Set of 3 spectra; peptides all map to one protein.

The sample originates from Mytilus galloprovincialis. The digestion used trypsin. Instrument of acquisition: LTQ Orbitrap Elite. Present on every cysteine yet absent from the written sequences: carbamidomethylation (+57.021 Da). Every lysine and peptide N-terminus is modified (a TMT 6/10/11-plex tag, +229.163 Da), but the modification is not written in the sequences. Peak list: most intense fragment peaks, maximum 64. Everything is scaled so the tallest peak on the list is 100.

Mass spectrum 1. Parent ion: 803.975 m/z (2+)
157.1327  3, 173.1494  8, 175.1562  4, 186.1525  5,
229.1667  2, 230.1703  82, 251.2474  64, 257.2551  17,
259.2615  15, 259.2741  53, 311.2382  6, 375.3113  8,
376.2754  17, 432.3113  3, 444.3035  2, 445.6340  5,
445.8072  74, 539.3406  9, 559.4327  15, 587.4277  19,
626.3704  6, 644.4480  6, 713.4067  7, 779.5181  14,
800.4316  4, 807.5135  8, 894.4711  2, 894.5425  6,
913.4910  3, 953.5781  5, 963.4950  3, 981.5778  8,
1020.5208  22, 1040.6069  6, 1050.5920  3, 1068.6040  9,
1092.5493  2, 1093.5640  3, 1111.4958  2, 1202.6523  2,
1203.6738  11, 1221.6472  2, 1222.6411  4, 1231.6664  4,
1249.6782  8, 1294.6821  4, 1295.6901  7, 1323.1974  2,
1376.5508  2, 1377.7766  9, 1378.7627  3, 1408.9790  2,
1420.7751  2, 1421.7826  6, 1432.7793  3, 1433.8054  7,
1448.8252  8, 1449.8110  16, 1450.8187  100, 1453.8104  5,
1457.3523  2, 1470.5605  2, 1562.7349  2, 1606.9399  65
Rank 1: KGYSSSYK
Probability: 99%
Next best: none found
Peaks accounted for: 376.2754 y1, 539.3406 y2, 626.3704 y3, 713.4067 y4, 800.4316 y5, 963.4950 y6, 1020.5208 y7, 587.4277 b1, 644.4480 b2, 807.5135 b3, 894.5425 b4, 981.5778 b5, 1068.6040 b6, 1231.6664 b7, 1050.5920 b6-H2O, 559.4327 a1, 779.5181 a3, 953.5781 a5, 1040.6069 a6, 1203.6738 a7, 1606.9399 precursor, 230.1703 cleaved tag

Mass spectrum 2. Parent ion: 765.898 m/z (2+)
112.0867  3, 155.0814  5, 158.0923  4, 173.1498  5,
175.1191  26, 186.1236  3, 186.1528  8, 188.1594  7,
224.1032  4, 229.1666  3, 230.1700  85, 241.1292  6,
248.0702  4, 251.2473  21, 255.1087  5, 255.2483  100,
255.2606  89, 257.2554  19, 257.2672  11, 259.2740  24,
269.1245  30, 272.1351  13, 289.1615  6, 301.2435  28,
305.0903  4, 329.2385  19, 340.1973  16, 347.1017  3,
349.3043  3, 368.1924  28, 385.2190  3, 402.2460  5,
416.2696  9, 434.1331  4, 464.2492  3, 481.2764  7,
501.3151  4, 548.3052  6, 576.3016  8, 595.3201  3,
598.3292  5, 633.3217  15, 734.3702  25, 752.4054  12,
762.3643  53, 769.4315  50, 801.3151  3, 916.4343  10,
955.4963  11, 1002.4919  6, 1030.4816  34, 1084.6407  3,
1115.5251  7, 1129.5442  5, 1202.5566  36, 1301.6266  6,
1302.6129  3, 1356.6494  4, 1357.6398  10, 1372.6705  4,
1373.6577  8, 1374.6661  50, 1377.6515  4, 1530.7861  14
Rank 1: VSCGEPGNVINR
Probability: 99%
Next best: none found
Peaks accounted for: 175.1191 y1, 289.1615 y2, 402.2460 y3, 501.3151 y4, 769.4315 y7, 385.2190 y7^2+, 955.4963 y9, 1115.5251 y10, 1202.5566 y11, 329.2385 b1, 416.2696 b2, 576.3016 b3, 633.3217 b4, 762.3643 b5, 916.4343 b7, 1030.4816 b8, 1129.5442 b9, 158.0923 y1-NH3, 272.1351 y2-NH3, 598.3292 y5-NH3, 752.4054 y7-NH3, 301.2435 a1, 548.3052 a3, 734.3702 a5, 1002.4919 a8, 1530.7861 precursor, 269.1245 internal PGN, 305.0903 internal SCG, 347.1017 internal CGE, 368.1924 internal PGNV, 434.1331 internal SCGE, 481.2764 internal PGNVI, 595.3201 internal PGNVIN, 112.0867 immonium R-NH3, 230.1700 cleaved tag

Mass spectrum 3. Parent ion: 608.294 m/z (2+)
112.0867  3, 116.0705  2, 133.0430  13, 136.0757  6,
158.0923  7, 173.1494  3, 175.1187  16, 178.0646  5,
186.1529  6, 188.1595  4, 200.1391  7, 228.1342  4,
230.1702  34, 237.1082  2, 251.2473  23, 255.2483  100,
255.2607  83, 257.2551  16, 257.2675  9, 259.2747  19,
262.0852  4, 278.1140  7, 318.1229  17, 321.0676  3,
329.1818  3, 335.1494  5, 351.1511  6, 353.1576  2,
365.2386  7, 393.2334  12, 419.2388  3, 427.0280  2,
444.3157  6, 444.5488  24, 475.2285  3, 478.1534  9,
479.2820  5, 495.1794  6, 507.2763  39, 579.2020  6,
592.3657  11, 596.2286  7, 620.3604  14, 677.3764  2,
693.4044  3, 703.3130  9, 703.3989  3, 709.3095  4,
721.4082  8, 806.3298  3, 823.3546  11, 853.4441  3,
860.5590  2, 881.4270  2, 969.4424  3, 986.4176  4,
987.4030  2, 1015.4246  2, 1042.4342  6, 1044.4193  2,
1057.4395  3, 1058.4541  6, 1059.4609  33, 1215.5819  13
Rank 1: YNITCCR
Probability: 99%
Next best: none found
Peaks accounted for: 175.1187 y1, 335.1494 y2, 495.1794 y3, 596.2286 y4, 709.3095 y5, 823.3546 y6, 393.2334 b1, 507.2763 b2, 620.3604 b3, 721.4082 b4, 158.0923 y1-NH3, 318.1229 y2-NH3, 478.1534 y3-NH3, 579.2020 y4-NH3, 806.3298 y6-NH3, 703.3989 b4-H2O, 365.2386 a1, 479.2820 a2, 592.3657 a3, 1215.5819 precursor, 329.1818 internal NIT, 112.0867 immonium R-NH3, 133.0430 immonium C(cam), 136.0757 immonium Y, 230.1702 cleaved tag

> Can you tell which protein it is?
Uncharacterized protein (MGAL_10B069471, A0A8B6C1E0).

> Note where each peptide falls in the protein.
VSCGEPGNVINR (48-59), KGYSSSYK (124-131), YNITCCR (192-198).

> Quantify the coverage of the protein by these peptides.
The sequence coverage is 27 of 201 residues, equal to 13%.